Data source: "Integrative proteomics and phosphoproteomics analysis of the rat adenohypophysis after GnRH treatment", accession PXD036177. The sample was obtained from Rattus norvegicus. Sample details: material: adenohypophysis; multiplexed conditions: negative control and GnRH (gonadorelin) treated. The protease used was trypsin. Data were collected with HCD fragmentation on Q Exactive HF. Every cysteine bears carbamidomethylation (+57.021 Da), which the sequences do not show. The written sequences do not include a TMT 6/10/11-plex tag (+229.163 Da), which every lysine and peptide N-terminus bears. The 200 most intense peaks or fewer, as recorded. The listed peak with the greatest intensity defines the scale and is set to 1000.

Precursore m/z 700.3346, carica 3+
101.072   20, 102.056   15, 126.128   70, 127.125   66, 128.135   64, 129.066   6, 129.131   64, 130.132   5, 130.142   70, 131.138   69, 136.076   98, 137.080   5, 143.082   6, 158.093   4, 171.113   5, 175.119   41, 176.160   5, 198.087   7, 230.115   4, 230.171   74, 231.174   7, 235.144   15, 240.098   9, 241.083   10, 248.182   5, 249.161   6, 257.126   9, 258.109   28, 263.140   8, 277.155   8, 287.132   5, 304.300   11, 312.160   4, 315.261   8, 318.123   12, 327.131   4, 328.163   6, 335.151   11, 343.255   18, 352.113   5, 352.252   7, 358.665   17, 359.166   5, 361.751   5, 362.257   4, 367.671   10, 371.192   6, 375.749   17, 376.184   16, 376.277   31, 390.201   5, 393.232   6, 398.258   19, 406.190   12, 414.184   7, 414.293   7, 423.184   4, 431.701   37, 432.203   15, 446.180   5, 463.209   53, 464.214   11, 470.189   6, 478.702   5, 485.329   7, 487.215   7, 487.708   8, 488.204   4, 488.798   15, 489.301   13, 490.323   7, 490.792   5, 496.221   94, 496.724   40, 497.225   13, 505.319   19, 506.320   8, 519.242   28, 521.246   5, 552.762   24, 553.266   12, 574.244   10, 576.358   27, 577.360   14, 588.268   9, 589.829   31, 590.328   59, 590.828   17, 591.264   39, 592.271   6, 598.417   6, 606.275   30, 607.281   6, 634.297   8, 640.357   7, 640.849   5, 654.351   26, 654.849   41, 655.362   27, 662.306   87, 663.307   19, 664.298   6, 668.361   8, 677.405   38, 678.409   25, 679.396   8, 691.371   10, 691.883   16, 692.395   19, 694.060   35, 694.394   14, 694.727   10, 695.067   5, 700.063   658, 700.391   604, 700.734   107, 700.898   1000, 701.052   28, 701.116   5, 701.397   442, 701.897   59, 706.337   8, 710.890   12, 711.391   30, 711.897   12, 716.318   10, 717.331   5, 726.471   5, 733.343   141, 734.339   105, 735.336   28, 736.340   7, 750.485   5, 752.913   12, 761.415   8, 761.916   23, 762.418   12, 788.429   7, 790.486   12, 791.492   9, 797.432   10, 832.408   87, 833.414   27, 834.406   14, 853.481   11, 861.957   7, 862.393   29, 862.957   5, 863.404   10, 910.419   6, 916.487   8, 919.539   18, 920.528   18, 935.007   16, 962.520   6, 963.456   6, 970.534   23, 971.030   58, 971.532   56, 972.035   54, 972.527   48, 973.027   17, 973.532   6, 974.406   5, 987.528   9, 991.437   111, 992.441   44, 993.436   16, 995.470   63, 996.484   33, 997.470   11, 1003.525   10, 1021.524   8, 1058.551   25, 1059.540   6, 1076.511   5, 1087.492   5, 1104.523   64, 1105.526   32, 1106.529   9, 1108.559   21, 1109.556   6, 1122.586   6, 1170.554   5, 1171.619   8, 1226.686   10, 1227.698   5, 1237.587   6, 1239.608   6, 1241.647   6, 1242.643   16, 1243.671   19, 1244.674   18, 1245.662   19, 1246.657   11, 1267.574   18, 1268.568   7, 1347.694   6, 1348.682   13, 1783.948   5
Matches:
1. CESQQELYVAAQGACR: 0.99
Theoretical neutral mass: 2097.9775 Da; Precursor error: +2.1 ppm; Matched intensity: 28%; Bond coverage: 14 of 15; From protein: Agrin (Agrn, P25304); Residues: 631-646; Species: Rattus norvegicus; Stretches of unproven order: none
Peak assignments:
y7 733.343
b6 991.437
imm(Y) 136.076
y6 662.306
y8 832.408
cleaved tag 230.171
tag reporter 130.142
tag reporter 126.128
tag reporter 131.138
tag reporter 127.125
b7 1104.523
tag reporter 128.135
tag reporter 129.131
y9 995.470
y4 463.209
b6 isotope 992.441
y1 175.119
y5 591.264
b7 isotope 1105.526
b3 606.275
b5 862.393
b2 519.242
int. QE 258.109
y8 isotope 833.414
y10 1108.559
imm(Q) 101.072
y6 isotope 663.307
b8 1267.574
y7-17^2+ 358.665
b6 2nd isotope 993.436
int. YV-28 235.144
imm(E) 102.056
y2-17 318.123
y3 406.190
y4 isotope 464.214
y2 335.151
b4-18 716.318
b5 isotope 863.404
y5-17 574.244
b7 2nd isotope 1106.529
b3-18 588.268
int. QE-18 240.098
int. QQ 257.126
int. LY 277.155
int. YV 263.140
cleaved tag isotope 231.174
b8 isotope 1268.568
y10 isotope 1109.556
int. GA 129.066
int. AAQG 328.163
int. QEL 371.192
b3 isotope 607.281
int. LY-28 249.161
y11 1237.587
int. AA 143.082
y5 isotope 592.271
b6-17 974.406
imm(Y) isotope 137.080
y4-17 446.180
b7-17 1087.492
y7-17^2+ isotope 359.166
int. VA 171.113
b1 390.201
tag reporter 130.132
y1-17 158.093
int. QE-28 230.115
Apparently also in the isolation window: YKPESDELTAEK, 3+, precursor 699.73. Ions: y1 376.277, y2 505.319, y3 576.358, y4 677.405, y5 790.486, y10 1347.694